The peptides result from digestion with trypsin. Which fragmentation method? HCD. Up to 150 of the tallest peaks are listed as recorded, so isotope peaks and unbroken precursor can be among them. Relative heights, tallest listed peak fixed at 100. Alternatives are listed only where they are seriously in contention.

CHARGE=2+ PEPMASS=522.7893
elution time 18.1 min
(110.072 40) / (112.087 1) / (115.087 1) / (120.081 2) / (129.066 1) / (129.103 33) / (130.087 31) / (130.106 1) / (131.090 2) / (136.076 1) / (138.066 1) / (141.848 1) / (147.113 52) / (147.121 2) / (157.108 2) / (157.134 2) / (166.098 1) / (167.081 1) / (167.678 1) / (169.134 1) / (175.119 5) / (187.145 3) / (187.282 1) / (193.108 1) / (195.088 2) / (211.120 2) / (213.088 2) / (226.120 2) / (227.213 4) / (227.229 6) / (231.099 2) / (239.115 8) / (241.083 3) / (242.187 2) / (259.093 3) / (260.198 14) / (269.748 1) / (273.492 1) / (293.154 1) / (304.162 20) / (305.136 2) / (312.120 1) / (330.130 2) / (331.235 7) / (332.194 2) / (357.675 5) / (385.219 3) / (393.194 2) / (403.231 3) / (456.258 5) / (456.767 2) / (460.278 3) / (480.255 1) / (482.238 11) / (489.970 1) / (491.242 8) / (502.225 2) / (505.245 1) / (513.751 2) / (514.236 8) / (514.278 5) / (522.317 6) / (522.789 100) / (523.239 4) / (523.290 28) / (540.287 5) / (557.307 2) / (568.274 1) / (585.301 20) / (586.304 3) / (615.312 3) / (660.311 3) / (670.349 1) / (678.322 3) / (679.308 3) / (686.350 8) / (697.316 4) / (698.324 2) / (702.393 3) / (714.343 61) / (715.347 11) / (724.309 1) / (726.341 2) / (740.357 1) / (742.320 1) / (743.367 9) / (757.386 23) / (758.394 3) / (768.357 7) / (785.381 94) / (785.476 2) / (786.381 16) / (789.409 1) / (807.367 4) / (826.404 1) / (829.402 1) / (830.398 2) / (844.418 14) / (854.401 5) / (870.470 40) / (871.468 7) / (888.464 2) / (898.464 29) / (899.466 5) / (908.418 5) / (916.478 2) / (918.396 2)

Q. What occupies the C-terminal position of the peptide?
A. Lysine [K].

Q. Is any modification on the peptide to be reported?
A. None.

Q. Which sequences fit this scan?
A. RVEAEEAIK, probability 99%

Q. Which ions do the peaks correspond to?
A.
R-NH3 immonium: 112.087
y1-H2O: 129.103
y1-NH3: 130.087
y1-H2O M+1: 130.106
y1-NH3 M+1: 131.090
y1: 147.113
int EE-CO: 231.099
int EE-H2O: 241.083
y2-H2O: 242.187
int EE: 259.093
y2: 260.198
b5++: 293.154
int EAE-H2O: 312.120
int EAE: 330.130
y3: 331.235
b6++: 357.675
b3: 385.219
b7++: 393.194
b4: 456.258
y4: 460.278
precursor-NH3++: 514.278
precursor++: 522.789
precursor++ M+1: 523.290
a5: 557.307
b5-NH3: 568.274
b5: 585.301
b5 M+1: 586.304
a6: 686.350
b6-NH3: 697.316
b6-NH3 M+1: 698.324
b6: 714.343
b6 M+1: 715.347
a7: 757.386
a7 M+1: 758.394
b7-NH3: 768.357
b7: 785.381
b7 M+1: 786.381
a8: 870.470
a8 M+1: 871.468
y8: 888.464
b8: 898.464
b8 M+1: 899.466

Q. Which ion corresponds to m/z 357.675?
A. The ion b6++ gives the peak at m/z 357.675; it corresponds to the first 6 residues (RVEAEE), charge 2+.